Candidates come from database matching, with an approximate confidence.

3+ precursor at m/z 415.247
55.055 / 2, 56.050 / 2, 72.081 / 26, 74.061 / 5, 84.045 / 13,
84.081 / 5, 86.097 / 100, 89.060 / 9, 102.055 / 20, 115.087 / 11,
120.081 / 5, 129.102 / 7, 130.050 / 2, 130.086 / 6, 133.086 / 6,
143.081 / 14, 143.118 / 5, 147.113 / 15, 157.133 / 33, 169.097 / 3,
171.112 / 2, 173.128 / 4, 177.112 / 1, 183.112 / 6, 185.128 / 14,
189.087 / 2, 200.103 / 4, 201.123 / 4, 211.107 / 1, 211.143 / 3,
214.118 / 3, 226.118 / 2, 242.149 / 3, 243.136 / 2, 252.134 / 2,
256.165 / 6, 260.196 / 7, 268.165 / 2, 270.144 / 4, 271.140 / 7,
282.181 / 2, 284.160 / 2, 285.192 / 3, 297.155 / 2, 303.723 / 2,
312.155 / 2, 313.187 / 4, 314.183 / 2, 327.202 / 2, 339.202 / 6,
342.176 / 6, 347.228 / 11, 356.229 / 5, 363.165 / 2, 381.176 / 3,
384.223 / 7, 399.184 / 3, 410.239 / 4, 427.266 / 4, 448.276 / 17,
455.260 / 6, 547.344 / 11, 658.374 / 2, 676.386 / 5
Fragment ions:
y1 +K: 147.113
y1^2: 74.061
y2 +I: 260.196
y3 +S: 347.228
y4 +T: 448.276
y5 +V: 547.344
y6 +E: 676.386
b2 +AL: 185.128
b3 +A: 256.165
b4 +A: 327.202
b6 +AG: 455.260
y1-H2O: 129.102
y1-NH3: 130.086
y6-H2O: 658.374
a2: 157.133
a6: 427.266
int. AA-CO: 115.087
int. AA: 143.081
int. GL-CO: 143.118
int. GL: 171.112
int. VT-CO: 173.128
int. VT-H2O: 183.112
int. TS: 189.087
int. AAG: 200.103
int. VT: 201.123
int. AAA: 214.118
int. AGL: 242.149
int. LE: 243.136
int. AAAG: 271.140
int. AAGL: 313.187
imm. V: 72.081
imm. E-H2O: 84.045
imm. K-NH3: 84.081
imm. L/I: 86.097
imm. E: 102.055
Top hit: ALAAAGLEVTSIK, probability 0.99
PTMs: none | Matched intensity: 80% | Bond coverage: 10 of 12 | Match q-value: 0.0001 | From protein: Small ribosomal subunit protein uS11 (rpsK, A0A3F3H9W2) | Organism: Fructobacillus tropaeoli | Order not fixed by the main ion series: A1-L2, A5-G6

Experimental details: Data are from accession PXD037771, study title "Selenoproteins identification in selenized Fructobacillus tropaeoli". The sample was sourced from Fructobacillus tropaeoli. Conditions of this sample: strain: CRL 2034; material: cell-free extract; medium: MRSf; time: 24 h growth; extract: size-exclusion chromatography selenium peak fraction, trypsin digest. The proteins had been digested by trypsin. Recorded with HCD fragmentation (instrument: Q Exactive HF).